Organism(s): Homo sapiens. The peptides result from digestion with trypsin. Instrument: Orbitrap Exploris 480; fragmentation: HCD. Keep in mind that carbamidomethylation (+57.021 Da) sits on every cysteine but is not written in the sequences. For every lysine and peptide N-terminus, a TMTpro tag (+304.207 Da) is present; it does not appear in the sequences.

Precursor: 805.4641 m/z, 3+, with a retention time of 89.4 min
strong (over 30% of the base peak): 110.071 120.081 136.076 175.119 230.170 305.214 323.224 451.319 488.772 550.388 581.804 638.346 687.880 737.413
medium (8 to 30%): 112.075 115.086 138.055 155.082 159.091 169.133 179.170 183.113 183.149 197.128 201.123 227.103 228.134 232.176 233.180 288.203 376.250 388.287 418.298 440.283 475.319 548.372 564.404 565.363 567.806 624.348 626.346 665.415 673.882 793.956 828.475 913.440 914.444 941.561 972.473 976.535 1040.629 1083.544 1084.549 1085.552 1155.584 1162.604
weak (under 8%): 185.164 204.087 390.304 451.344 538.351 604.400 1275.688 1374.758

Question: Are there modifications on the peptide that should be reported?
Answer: The answer is no.

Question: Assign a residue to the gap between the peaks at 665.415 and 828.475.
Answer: The residue mass of tyrosine (Y) is 163.063, which matches the gap of 163.060.

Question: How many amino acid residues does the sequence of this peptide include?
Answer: It contains 16 residues.

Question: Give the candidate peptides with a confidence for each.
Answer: RETAVDGELVVLYDVK (very high)

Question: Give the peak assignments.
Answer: 136.08 imm(Y) | 305.21 whole tag | 451.32 y1 | 488.77 b6^2+ | 550.39 y2 | 581.80 b8^2+ | 638.35 b9^2+ | 665.42 y3 | 687.88 b10^2+ | 737.41 b11^2+ | 793.96 b12^2+ | 828.48 y4 | 941.56 y5 | 976.54 b6 | 1040.63 y6 | 1162.60 b8 | 1275.69 b9 | 1374.76 b10

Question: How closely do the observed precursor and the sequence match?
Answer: The deviation from the calculated m/z of 805.4644 is -0.4 ppm.

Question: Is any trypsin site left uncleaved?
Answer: Number missed: 1, directly after R1.